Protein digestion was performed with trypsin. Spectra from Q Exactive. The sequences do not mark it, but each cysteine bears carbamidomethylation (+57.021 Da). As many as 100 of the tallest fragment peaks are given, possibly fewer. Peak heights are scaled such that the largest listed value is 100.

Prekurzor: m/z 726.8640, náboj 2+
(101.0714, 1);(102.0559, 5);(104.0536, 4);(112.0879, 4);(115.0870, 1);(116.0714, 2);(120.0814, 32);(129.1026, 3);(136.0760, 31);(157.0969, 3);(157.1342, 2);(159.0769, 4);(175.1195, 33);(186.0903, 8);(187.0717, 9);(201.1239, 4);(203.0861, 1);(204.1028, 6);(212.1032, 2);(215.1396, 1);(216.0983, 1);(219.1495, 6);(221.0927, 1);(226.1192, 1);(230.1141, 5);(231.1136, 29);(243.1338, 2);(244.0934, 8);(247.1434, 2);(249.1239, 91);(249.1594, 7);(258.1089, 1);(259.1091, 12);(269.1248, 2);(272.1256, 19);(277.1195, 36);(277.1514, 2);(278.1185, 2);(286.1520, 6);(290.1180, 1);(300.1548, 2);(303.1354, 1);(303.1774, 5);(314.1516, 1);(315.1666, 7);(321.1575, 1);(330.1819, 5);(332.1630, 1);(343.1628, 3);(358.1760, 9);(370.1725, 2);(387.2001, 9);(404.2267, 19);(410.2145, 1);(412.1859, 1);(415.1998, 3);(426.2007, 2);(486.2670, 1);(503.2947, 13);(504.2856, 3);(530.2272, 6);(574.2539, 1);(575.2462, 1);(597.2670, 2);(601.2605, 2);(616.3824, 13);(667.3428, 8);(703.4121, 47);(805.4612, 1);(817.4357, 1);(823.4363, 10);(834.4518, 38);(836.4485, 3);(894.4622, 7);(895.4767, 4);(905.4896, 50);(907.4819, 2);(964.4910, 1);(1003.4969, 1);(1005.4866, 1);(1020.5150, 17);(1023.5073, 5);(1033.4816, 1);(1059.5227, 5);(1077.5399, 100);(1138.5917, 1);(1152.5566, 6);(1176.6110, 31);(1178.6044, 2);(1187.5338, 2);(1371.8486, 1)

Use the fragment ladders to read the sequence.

Precursor m/z 726.8640, charge 2+, neutral mass 1451.713 Da.

The y ladder begins at 19.018 (water plus a proton) and is read from the C-terminus:
y1 175.1195: +156.1017 = R
y2 303.1774: +128.0579 = Q
y3 404.2267: +101.0493 = T
y4 503.2947: +99.0680 = V
y5 616.3824: +113.0877 = L/I
y6 703.4121: +87.0297 = S
y7 834.4518: +131.0397 = M
y8 905.4896: +71.0378 = A
y9 1020.5150: +115.0254 = D
y10 1077.5399: +57.0249 = G
y11 1176.6110: +99.0711 = V
Taking the last y ion from MH+ leaves 276.11 = possibly E + F (order not shown)

Partial sequence: <276.11>VGDAMSLVTQR. L is written for L/I.

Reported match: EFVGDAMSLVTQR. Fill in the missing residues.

276.11 = EF (calculated 276.111)
Whole peptide: calculated 1451.708 Da, measured 1451.713.

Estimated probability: 0.99
Explained peaks: 175.1195 y1, 303.1774 y2, 404.2267 y3, 503.2947 y4, 616.3824 y5, 703.4121 y6, 834.4518 y7, 905.4896 y8, 1020.5150 y9, 1077.5399 y10, 1176.6110 y11, 277.1195 b2, 286.1520 y2-NH3, 387.2001 y3-NH3, 486.2670 y4-NH3, 1003.4969 y9-NH3, 1059.5227 y10-H2O, 259.1091 b2-H2O, 358.1760 b3-H2O, 415.1998 b4-H2O, 530.2272 b5-H2O, 601.2605 b6-H2O, 102.0559 a1, 249.1239 a2, 129.1026 VG-CO internal, 157.0969 VG internal, 159.0769 DA-CO internal, 187.0717 DA internal, 201.1239 SL internal, 203.0861 AM internal, 212.1032 TQ-H2O internal, 219.1495 FV-CO internal, 230.1141 TQ internal, 244.0934 GDA internal, 247.1434 FV internal, 272.1256 VGD internal, 290.1180 AMS internal, 314.1516 MSL-H2O internal, 332.1630 MSL internal, 343.1628 VGDA internal, 101.0714 imm(Q), 104.0536 imm(M), 112.0879 imm(R-NH3), 120.0814 imm(F)